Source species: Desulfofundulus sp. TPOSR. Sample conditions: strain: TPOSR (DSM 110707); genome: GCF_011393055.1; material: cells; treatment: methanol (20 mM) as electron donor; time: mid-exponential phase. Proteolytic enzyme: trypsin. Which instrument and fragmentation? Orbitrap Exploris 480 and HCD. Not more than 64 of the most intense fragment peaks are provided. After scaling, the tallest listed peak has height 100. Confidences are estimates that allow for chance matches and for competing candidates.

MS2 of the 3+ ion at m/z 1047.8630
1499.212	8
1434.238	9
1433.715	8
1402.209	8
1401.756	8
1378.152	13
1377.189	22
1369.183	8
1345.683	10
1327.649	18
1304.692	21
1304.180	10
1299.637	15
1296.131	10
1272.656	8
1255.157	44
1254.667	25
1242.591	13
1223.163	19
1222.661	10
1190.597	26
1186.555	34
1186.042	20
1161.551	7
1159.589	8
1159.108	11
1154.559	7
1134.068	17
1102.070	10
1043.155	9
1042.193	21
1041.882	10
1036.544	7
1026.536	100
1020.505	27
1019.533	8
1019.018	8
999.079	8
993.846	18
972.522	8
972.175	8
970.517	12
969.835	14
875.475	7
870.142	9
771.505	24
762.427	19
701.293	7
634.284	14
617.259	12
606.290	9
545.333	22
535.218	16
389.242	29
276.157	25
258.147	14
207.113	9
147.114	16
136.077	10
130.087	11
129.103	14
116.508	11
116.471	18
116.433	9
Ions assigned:
147.114	y1
276.157	y2
389.242	y3
545.333	y5
771.505	y7
1019.018	y17++
1134.068	y19++
1190.597	y20++
1254.667	y21++
1304.180	y22++
969.835	y25+++
535.218	b5
634.284	b6
875.475	b8
1186.042	b20++
1242.591	b21++
1327.649	b23++
1377.189	b24++
1433.715	b25++
129.103	y1-H2O
130.087	y1-NH3
258.147	y2-H2O
1102.070	y19-CH4SO++
1222.661	y21-CH4SO++
617.259	b6-NH3
207.113	a2
606.290	a6
1026.536	precursor-CH4SO+++
1041.882	precursor-H2O+++
1042.193	precursor-NH3+++
136.077	Y immonium
1223.163	y21-CH4SO++ M+1
1304.692	y22++ M+1
Hits:
- YAGNEVKIDDEEYLIM[Oxidation]READILGVIEK: 0.90
Calculated monoisotopic mass: 3140.5587 Da
Matched intensity: 61%
Source protein: Co-chaperonin GroES (groES, A0A1M6E6F8)
Residues: 70-96
Neutral mass: 3140.567 Da
Order not shown by the fragments: Y1-A2, G3-E5, E11-D20